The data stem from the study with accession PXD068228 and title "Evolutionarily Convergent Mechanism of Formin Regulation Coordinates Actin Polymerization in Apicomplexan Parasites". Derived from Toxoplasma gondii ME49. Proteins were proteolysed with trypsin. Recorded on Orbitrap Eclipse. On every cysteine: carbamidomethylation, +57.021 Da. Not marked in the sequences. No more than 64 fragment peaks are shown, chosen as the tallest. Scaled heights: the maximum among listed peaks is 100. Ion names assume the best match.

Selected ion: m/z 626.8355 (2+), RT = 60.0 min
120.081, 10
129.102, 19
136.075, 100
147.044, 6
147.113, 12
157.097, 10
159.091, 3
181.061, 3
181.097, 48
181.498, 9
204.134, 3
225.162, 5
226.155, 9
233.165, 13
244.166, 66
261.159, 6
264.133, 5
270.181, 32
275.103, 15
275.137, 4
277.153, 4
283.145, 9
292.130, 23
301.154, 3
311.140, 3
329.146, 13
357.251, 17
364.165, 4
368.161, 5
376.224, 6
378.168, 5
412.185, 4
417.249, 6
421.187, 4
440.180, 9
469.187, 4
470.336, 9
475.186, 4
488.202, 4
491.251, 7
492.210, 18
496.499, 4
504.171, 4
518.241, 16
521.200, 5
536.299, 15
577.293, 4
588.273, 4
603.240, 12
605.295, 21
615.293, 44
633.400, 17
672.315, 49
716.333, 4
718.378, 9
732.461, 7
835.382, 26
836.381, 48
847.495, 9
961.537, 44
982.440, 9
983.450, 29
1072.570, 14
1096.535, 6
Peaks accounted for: y(1) (147.113), y(2) (244.166), y(3) (357.251), y(4) (470.336), y(5) (633.400), y(6) (732.461), y(7) (847.495), y(8) (961.537), b(2) (292.130), b(4) (521.200), y(1)-18 (129.102), y(2)-18 (226.155), y(9)-17 (1072.570), y(9)-18^2+ (536.299), b(2)-17 (275.103), b(4)-17 (504.171), b(5)-17 (603.240), a(2) (264.133), NDV internal (329.146), VYL internal (376.224), DVY internal (378.168), DVYL internal (491.251), NDVY internal (492.210), imm Y (136.075)
Peptide call: YQNDVYLLPK
Match confidence: 99%
Competing matches: n/a
Calculated mass: 1251.6499 Da; Mass error: +5.2 ppm; Explained intensity: 48%; Cleavages seen: 8 of 9; Source protein: Adenosylhomocysteinase (TGME49_225050, S8F0L4); Species: Toxoplasma gondii; Neutral mass: 1251.656 Da
Probable co-eluting peptide: GVLFYGPPGCGK [z=2] - b(2) (157.097), y(2) (204.134), b(3) (270.181), y(3) (364.165), b(4) (417.249), y(4) (421.187), y(5) (518.241), y(6) (615.293), y(7) (672.315), y(8) (835.382)